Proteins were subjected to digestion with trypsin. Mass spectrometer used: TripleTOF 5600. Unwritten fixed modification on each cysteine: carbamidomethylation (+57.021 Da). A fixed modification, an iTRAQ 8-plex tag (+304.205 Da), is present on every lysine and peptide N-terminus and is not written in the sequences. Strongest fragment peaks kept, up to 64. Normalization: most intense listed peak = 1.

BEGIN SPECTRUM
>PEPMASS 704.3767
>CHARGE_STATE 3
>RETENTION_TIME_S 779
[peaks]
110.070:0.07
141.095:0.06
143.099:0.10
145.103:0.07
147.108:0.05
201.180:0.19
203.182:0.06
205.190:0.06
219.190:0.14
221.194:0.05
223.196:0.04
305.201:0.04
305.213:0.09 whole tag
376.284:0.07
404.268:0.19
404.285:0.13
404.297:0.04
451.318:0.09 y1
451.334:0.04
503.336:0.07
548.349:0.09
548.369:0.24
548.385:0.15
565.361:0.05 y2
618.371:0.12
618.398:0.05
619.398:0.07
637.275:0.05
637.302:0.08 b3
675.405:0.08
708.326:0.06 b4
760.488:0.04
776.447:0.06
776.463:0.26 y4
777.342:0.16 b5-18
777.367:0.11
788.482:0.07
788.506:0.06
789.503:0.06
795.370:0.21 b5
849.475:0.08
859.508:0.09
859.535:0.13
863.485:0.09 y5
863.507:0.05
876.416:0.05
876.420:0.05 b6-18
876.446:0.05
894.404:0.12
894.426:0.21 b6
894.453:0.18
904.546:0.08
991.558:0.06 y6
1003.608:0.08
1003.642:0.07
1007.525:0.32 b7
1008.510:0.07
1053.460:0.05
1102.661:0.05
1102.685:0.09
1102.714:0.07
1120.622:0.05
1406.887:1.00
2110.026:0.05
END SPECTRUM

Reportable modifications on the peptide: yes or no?
None to report.

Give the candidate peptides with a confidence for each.
GCDASVLIQSPNNK
Confidence: almost certain, 99%

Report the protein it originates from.
Peroxidase (Ahy_A01g001543, A0A445ENL7), residues 73 to 86 (shared; other genes: 1).

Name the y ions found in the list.
y1, y2, y4, y5 and y6.

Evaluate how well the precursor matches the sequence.
Since the calculated m/z is 704.3840, the error works out to -10.4 ppm.